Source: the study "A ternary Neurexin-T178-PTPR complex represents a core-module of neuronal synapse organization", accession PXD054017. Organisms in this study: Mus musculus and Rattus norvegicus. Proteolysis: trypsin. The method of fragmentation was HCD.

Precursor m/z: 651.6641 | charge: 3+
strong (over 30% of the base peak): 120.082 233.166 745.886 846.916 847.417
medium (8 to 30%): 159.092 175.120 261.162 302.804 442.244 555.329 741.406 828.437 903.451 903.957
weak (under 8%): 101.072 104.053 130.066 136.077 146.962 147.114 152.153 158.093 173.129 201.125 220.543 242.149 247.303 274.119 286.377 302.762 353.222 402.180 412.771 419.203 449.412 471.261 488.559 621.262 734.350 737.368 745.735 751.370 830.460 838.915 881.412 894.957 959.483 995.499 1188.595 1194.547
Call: FLSDFRDLMSWIN[Ammonia-loss]GIR [0.70]
Peak assignments:
* 120.08 = imm. F
* 745.89 = y12 2+
* 233.17 = a2
* 847.42 = y14 2+ isotope
* 846.92 = y14 2+
* 555.33 = y5
* 828.44 = y7
* 903.96 = y15 2+ isotope
* 175.12 = y1
* 159.09 = imm. W
* 741.41 = y6
* 903.45 = y15 2+
* 261.16 = b2
* 442.24 = y4
* 894.96 = y15-NH3 2+
* 881.41 = b7
* 959.48 = y8
* 173.13 = int(LS-CO)
* 274.12 = int(SW)
* 201.13 = int(LS)
* 737.37 = y12-NH3 2+
* 104.05 = imm. M
* 419.20 = int(DFR)
* 158.09 = y1-NH3